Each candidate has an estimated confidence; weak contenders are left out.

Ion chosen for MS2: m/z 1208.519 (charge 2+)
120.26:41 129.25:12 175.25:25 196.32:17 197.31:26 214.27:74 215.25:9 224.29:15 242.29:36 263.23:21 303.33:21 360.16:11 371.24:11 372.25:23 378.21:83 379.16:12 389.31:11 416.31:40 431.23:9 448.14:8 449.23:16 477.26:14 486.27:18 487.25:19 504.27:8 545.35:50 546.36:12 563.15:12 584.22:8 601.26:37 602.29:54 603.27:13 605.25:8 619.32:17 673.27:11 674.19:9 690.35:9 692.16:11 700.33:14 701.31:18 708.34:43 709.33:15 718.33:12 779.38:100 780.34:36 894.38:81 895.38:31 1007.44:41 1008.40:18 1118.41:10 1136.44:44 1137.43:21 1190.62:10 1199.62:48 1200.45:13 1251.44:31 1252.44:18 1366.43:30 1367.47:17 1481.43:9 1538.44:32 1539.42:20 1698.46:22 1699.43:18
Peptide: QIFDDVC(+57.02)GDDDEIDAYELQR
Estimated probability: 0.99
Modified residues: carbamidomethylation on C7 | Chemical formula: C101H150N26O41S | Theoretical neutral mass: 2415.0172 Da | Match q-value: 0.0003 | Neutral mass: 2415.023 Da | Residues whose order the peaks leave open: Q1-I2
Peak identities:
120.26 41 immonium F
129.25 12 n/a
175.25 25 y1
196.32 17 n/a
197.31 26 n/a
214.27 74 a2
215.25 9 n/a
224.29 15 b2-H2O
242.29 36 b2
263.23 21 n/a
303.33 21 y2
360.16 11 n/a
371.24 11 b3-H2O
372.25 23 b3-NH3
378.21 83 n/a
379.16 12 n/a
389.31 11 b3
416.31 40 y3
431.23 9 n/a
448.14 8 n/a
449.23 16 n/a
477.26 14 n/a
486.27 18 b4-H2O
487.25 19 b4-NH3
504.27 8 b4
545.35 50 y4
546.36 12 y4 isotope
563.15 12 n/a
584.22 8 n/a
601.26 37 b5-H2O
602.29 54 b5-NH3
603.27 13 b5-NH3 isotope
605.25 8 n/a
619.32 17 b5
673.27 11 n/a
674.19 9 n/a
690.35 9 a6 or y5-H2O
692.16 11 n/a
700.33 14 b6-H2O
701.31 18 b6-NH3
708.34 43 y5
709.33 15 y5 isotope
718.33 12 b6
779.38 100 y6
780.34 36 y6 isotope
894.38 81 y7
895.38 31 y7 isotope
1007.44 41 y8
1008.40 18 y8 isotope
1118.41 10 y9-H2O
1136.44 44 y9
1137.43 21 y9 isotope
1190.62 10 n/a
1199.62 48 precursor-H2O 2+
1200.45 13 n/a
1251.44 31 y10
1252.44 18 y10 isotope
1366.43 30 y11
1367.47 17 y11 isotope
1481.43 9 y12
1538.44 32 y13
1539.42 20 y13 isotope
1698.46 22 y14
1699.43 18 y14 isotope

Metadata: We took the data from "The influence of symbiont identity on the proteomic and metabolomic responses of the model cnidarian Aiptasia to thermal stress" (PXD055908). Organism(s): Exaiptasia diaphana. Experimental condition: material: host tissue fraction (symbionts removed). The enzyme used for digestion was trypsin. Acquisition details: instrument Orbitrap Fusion Lumos, fragmentation HCD. The fragment scans are low resolution (about ±0.5 m/z).